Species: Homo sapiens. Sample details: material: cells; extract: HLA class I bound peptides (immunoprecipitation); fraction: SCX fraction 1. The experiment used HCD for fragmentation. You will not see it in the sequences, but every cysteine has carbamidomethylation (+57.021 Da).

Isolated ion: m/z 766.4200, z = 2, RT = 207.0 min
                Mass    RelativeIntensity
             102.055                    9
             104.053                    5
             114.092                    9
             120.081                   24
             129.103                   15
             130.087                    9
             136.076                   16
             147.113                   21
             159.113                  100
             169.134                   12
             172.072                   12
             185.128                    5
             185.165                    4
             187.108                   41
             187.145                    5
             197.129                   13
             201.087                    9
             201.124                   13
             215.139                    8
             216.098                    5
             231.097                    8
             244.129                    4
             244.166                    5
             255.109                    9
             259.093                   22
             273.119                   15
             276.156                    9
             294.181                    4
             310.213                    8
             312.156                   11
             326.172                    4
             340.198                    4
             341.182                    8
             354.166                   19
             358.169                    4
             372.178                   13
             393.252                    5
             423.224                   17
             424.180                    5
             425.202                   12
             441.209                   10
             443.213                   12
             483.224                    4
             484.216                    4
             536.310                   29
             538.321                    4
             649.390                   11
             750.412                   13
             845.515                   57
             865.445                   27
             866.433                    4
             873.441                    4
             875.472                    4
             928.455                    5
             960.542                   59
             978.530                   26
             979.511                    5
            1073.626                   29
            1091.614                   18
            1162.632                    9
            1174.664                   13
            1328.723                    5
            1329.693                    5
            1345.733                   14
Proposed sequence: SVGNTIDPVILFQ(deam)K, probability 99%
Mods: deamidation on Q13; Monoisotopic mass: 1530.8294 Da; Precursor mass error: -2.6 ppm; Explained intensity: 73%; From protein: Microtubule-associated protein 1B (MAP1B, P46821); Protein's organism: Homo sapiens; Measured neutral mass: 1530.825 Da; Residues the ladder does not order: S1-V2, P8-V9
Fragment assignments: 159.113 (a(2)), 960.542 (y(8)), 845.515 (y(7)), 187.108 (b(2)), 536.310 (y(4)), 1073.626 (y(9)), 865.445 (b(9)-H2O), 978.530 (b(10)-H2O), 120.081 (F immonium), 147.113 (y(1)), 1091.614 (b(11)-H2O), 423.224 (y(3)), 273.119 (int. GNT), 129.103 (y(1)-H2O), 1345.733 (y(12)), 1174.664 (y(10)), 197.129 (int. PV), 169.134 (int. PV-CO), 172.072 (int. GN), 312.156 (int. DPV), 649.390 (y(5)), 441.209 (b(5)-H2O), 130.087 (y(1)-NH3), 255.109 (int. GNT-H2O), 276.156 (y(2)), 310.213 (int. PVI), 215.139 (int. TI), 187.145 (int. TI-CO), 216.098 (int. NT), 979.511 (b(10)-NH3), 244.129 (b(3)), 326.172 (int. IDP), 866.433 (b(9)-NH3), 358.169 (b(4))